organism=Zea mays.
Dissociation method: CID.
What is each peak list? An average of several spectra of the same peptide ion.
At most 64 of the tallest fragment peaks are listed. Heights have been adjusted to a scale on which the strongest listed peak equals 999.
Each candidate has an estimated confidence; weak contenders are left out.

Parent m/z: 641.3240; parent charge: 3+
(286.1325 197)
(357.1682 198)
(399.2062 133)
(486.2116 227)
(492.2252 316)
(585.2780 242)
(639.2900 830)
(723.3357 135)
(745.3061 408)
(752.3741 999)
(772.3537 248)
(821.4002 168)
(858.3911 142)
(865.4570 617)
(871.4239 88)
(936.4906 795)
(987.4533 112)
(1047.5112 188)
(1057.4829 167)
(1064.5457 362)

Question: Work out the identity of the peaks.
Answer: y4 (492.2252), y5 +F (639.2900), y6 +L (752.3741), y7 +L (865.4570), y8 +A (936.4906), y9 +Q (1064.5457), b3 +ADV (286.1325), b4 +A (357.1682), b5 +E (486.2116), b6 +V (585.2780), b7 +C[+57.0215] (745.3061), b8 +I (858.3911), b10 +QA (1057.4829), y9-NH3 (1047.5112)

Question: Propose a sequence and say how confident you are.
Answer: ADVAEVC[+57.0215]IQALLFEESK, 99%

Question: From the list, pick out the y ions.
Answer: y4, y5, y6, y7, y8 and y9.

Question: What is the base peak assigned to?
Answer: The annotation at m/z 752.3741 is y6, which stands for the last 6 residues (LFEESK), charge 1+.

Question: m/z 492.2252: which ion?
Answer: It is y4 at m/z 492.2252: the last 4 residues (EESK), charge 1+.

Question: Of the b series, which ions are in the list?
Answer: b3, b4, b5, b6, b7, b8 and b10.